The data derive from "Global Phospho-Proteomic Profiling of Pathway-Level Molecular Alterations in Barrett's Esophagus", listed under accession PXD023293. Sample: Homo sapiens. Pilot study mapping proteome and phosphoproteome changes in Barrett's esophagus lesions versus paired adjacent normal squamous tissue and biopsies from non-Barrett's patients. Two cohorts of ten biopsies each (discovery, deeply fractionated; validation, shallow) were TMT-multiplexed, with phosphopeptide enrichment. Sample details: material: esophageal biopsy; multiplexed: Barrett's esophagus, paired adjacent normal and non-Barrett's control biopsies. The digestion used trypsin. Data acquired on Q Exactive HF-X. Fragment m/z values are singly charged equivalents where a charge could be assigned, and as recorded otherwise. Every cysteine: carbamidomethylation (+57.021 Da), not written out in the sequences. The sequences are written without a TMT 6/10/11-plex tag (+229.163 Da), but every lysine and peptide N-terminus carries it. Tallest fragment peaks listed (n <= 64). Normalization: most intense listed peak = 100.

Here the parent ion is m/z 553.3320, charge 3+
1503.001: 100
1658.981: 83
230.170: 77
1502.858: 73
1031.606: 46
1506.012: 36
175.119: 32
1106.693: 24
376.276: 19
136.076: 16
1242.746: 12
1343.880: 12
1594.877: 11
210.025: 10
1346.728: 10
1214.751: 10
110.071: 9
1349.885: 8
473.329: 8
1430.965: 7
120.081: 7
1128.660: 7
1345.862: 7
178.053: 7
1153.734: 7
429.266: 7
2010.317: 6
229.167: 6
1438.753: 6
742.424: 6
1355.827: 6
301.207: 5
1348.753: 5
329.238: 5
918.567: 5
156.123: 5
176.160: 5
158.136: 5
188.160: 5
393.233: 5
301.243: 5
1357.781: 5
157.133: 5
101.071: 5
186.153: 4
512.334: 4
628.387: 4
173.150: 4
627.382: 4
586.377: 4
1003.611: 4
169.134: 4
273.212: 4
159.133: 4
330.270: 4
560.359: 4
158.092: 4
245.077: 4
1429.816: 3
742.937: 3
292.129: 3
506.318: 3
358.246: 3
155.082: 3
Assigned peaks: 101.071 is imm(Q), 158.092 is y1-NH3+, 175.119 is y1+, 230.170 is whole tag, 273.212 is a1+, 301.207 is b1+, 429.266 is b2+, 627.382 is y5+, 1003.611 is a5+, 1031.606 is b5+, 1128.660 is b6+, 1357.781 is y9+
Peptide call: AQMKNPILER - 90%
Mods: only the fixed ones | Elemental formula: C67[13C]8H130N18[15N]2O19S | Calculated mass: 1656.9751 Da | Error: -0.6 ppm | Bond coverage: 5 of 9 | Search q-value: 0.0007 | Taxon: Homo sapiens | Stretches of unproven order: M3-N5, I7-E9